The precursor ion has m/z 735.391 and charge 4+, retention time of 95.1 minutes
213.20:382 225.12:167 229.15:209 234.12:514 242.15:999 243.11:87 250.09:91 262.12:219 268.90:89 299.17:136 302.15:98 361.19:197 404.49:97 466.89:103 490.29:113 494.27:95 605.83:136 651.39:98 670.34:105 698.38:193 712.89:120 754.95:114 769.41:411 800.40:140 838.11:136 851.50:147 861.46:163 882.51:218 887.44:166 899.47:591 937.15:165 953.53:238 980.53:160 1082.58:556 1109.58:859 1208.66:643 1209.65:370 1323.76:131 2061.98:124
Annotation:
y4	490.29
y6	698.38
y7	769.41
y8	882.51
y9	953.53
y10	1082.58
y11 2+	605.83
y13 2+	712.89
y23 3+	861.46
y24 3+	899.47
b2	242.15
b2-NH3	225.12
internal QN	243.11
internal NAL	299.17
Peptide: LQNALNEQRVEFATLQEALAHALTEK via the M+1 peak - 85%
Modifications: none
Molecular formula: C128H209N37O42
Backbone bonds with an ion: 10 of 25
Measured neutral mass: 2937.535 Da (M+1 peak)
Order taken from the database: L1-Q2, A4-A13, T14-L15, H21-A22, L23-K26

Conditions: The sample was obtained from Homo sapiens. The digestion used trypsin. Spectra were acquired by HCD fragmentation.